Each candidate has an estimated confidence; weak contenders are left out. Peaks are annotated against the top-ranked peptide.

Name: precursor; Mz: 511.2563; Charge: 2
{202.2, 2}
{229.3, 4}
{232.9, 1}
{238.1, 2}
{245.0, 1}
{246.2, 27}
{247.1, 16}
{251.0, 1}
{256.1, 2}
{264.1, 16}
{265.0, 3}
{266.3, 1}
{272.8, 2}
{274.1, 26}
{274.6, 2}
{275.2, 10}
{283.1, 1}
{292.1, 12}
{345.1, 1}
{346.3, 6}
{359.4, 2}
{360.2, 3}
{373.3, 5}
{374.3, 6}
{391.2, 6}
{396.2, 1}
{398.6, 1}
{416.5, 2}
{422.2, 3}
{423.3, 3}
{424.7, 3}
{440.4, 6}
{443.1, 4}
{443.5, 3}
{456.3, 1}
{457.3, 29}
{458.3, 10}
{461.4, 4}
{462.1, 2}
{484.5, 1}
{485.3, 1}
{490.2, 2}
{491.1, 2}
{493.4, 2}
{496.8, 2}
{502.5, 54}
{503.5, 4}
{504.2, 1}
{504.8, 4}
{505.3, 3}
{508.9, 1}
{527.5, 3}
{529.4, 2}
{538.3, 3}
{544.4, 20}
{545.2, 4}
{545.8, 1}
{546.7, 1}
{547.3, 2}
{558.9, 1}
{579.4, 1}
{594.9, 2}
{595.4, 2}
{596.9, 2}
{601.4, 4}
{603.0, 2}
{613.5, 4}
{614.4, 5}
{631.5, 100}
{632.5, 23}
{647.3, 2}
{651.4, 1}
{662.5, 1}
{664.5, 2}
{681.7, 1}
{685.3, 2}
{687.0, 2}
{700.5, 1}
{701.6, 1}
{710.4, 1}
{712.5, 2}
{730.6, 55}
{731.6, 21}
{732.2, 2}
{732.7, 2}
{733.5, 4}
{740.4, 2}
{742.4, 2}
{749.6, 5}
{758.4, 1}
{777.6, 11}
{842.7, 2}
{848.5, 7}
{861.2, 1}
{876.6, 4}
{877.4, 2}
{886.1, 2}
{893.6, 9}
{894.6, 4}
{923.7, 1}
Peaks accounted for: y2 +AR (246.2); y3 +N (360.2); y4 +P (457.3); y5 +S (544.4); y6 +S (631.5); y7 +V (730.6); y8 +Y (893.6); b2 +QY (292.1); b3 +V (391.2); y4-NH3 (440.4); y6-H2O (613.5); y6-NH3 (614.4); y8-NH3 (876.6); b2-H2O (274.1); b3-H2O (373.3); b3-NH3 (374.3); b4-NH3 (461.4); b5-H2O (547.3); a2 (264.1); prec-H2O²⁺ (502.5); y4+i (458.3); y6+i (632.5); y7+i (731.6); y8-NH3+i (877.4); y8+i (894.6)
Rank 1: QYVSSPNAR
Est. probability: 99%
Modifications: none; Monoisotopic mass: 1020.4989 Da; Precursor error: -0.8 ppm; Intensity explained: 70%; Cleavages seen: 7 of 8; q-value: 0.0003; Observed mass: 1020.498 Da

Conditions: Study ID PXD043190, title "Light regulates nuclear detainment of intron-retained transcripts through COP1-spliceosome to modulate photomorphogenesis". The sample under study is from Arabidopsis thaliana. Sample details: genotype: DCS4 overexpression (Flag tag); treatment: immunoprecipitation bait DCS4 (Flag tag). The proteins were cleaved with trypsin. MS instrument: Orbitrap Fusion | fragmentation: HCD. MS2 resolution: low (0.5 m/z tolerance).